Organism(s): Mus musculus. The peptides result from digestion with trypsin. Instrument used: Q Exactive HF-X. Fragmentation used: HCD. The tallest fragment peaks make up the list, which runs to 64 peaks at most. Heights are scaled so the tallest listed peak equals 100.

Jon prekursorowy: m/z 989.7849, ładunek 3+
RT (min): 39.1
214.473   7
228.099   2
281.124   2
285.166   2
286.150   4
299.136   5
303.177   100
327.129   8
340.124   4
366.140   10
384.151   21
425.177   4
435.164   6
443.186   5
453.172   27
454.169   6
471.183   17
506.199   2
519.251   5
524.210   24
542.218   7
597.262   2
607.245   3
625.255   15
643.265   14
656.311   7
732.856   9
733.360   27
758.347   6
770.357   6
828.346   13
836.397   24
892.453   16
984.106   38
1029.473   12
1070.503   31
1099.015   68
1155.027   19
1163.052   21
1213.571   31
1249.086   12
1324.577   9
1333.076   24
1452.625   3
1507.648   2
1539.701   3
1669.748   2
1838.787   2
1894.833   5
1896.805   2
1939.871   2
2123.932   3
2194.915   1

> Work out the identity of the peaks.
303.177 (y2+ +QR), 519.251 (y4+ +TD), 656.311 (y5+ +H), 1029.473 (y8+ +EML), 758.347 (y12++), 836.397 (y14++ +GV), 1070.503 (y18++), 1099.015 (y19++ +G), 1163.052 (y20++ +Q), 1213.571 (y21++ +T), 1249.086 (y22++ +A), 327.129 (b3+ +[Gln->pyro-Glu]-QNT), 384.151 (b4+ +G), 471.183 (b5+ +S), 542.218 (b6+ +A), 643.265 (b7+ +T), 828.346 (b9+ +QG), 1333.076 (b25++), 285.166 (y2-H2O+), 286.150 (y2-NH3+), 366.140 (b4-H2O+), 453.172 (b5-H2O+), 524.210 (b6-H2O+), 625.255 (b7-H2O+), 1324.577 (b25-NH3++), 299.136 (a3+), 443.186 (a5+), 984.106 (p-NH3+++)

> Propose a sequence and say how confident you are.
[Gln->pyro-Glu]-QNTGSATQGPAYHGVNRTDEMLHTDQR
Probability: 0.99

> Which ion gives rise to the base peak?
Identity of m/z 303.177: y2+ - the last 2 residues (QR), charge 1+.

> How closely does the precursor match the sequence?
Calculation gives m/z 989.7848, hence an error of +0.1 ppm.

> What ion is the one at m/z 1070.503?
Ion y18++ is the peak at m/z 1070.503: the last 18 residues (PAYHGVNRTDEMLHTDQR), charge 2+.

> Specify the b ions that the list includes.
b3, b4, b5, b6, b7, b9 and b25.